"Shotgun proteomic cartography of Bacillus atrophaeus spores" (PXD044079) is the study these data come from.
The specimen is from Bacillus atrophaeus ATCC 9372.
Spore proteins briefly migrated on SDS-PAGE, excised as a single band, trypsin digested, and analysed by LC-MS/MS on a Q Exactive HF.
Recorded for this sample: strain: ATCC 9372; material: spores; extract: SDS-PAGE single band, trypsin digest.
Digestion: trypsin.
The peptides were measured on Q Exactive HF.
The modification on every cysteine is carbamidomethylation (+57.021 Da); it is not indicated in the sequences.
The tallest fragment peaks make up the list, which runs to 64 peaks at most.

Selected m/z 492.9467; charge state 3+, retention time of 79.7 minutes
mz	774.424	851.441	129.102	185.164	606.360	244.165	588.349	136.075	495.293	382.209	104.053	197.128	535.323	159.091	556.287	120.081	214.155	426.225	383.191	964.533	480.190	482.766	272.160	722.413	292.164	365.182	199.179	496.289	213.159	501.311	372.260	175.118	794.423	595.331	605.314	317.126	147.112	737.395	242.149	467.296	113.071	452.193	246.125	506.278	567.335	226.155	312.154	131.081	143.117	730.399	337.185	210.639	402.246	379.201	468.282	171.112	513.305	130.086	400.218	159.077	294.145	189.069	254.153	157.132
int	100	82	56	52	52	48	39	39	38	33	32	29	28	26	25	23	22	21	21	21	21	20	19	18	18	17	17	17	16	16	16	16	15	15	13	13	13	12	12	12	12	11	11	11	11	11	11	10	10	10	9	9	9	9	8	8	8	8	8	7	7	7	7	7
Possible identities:
1. QLSAILGGMAYKPK | 99%
Modifications: none; Chemical formula: C67H113N17O18S; Calculated mass: 1475.8170 Da; Mass error: +0.8 ppm; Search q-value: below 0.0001; Organism: Bacillus atrophaeus; Precursor neutral mass: 1475.818 Da; Order taken from the database: Q1-L2, S3-A4
Annotated peaks:
m/z 147.112: y1
m/z 244.165: y2
m/z 372.260: y3
m/z 535.323: y4
m/z 606.360: y5
m/z 737.395: y6
m/z 794.423: y7
m/z 851.441: y8
m/z 426.225: y8^2
m/z 964.533: y9
m/z 482.766: y9^2
m/z 242.149: b2
m/z 400.218: b4
m/z 513.305: b5
m/z 129.102: y1-H2O
m/z 130.086: y1-NH3
m/z 226.155: y2-H2O
m/z 312.154: b3-NH3
m/z 382.209: b4-H2O
m/z 383.191: b4-NH3
m/z 495.293: b5-H2O
m/z 722.413: b8-H2O
m/z 214.155: a2
m/z 131.081: int. SA-CO
m/z 143.117: int. LG-CO
m/z 159.077: int. SA
m/z 171.112: int. LG
m/z 189.069: int. GM
m/z 272.160: int. LSA
m/z 292.164: int. YK
m/z 317.126: int. GGMA
m/z 104.053: M immonium
m/z 136.075: Y immonium